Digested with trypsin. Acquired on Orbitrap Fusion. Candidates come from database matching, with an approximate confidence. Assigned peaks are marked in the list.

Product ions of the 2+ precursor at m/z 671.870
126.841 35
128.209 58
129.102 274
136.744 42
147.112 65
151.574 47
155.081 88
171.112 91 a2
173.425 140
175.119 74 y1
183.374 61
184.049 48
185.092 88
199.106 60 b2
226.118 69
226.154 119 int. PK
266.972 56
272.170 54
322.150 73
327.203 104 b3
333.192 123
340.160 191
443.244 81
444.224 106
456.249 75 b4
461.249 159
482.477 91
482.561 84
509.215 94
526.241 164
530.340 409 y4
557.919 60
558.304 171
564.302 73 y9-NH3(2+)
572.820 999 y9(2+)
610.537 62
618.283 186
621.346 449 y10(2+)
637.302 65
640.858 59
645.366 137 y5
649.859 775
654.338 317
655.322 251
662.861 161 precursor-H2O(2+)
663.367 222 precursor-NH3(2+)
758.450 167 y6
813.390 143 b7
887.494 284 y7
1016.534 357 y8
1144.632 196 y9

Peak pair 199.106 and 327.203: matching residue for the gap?
The interval measures 128.097 and matches lysine (K), residue mass 128.095.

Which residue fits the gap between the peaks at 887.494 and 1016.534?
The match is glutamate (E): gap 129.040, residue mass 129.043.

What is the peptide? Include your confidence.
#1 TPKEEIDQKVR (0.99)

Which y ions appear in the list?
y1, y4, y5, y6, y7, y8, y9 and y10.

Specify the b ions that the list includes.
b2, b3, b4 and b7.